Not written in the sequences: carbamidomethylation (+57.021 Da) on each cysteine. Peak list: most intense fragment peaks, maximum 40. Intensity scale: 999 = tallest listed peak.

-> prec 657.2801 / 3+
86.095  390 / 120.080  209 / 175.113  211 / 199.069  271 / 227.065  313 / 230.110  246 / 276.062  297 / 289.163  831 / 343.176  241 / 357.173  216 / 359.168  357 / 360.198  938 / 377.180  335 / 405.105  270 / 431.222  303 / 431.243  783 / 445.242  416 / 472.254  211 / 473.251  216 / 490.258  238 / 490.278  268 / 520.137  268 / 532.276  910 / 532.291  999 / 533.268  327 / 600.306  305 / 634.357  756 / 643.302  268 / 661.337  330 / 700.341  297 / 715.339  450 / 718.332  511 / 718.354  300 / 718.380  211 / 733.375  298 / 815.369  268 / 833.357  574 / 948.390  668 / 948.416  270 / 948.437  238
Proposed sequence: QTFLQDCEDDGETAAGGR
Probability: 99%
Alternative assignments: nothing close
Monoisotopic mass: 1968.8119 Da
Share of listed intensity explained: 57%
Bonds covered: 10 of 17
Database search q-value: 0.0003
Source protein: Protein IMPACT (IMPACT, Q9P2X3)
Location: 230-247
Taxon: Homo sapiens
Residues the ladder does not order: Q1-T2, Q5-E8, G16-R18
Assigned peaks: y6 = 532.291; y4 = 360.198; y3 = 289.163; y5 = 431.243; y10 = 948.390; b6-H2O = 715.339; L/I immonium = 86.095; b3-H2O = 359.168; b3 = 377.180; y7 = 661.337; b5-H2O = 600.306; y8 = 718.354; y8-H2O = 700.341; DCE internal = 405.105; y9-H2O = 815.369; DCED internal = 520.137; b2 = 230.110; y4-NH3 = 343.176; b4 = 490.258; b4-H2O = 472.254; F immonium = 120.080

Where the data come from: Material from Homo sapiens was analysed. Shotgun proteome profiling of a human induced pluripotent stem cell line using a long monolithic silica C18 column without prefractionation. Replicate injections were measured to build a protein database; no experimental comparison is designed. Conditions of this sample: material: induced pluripotent stem cells; strain: 32R1-P32. Peptides were produced with trypsin as the protease. Data acquired on TripleTOF 5600.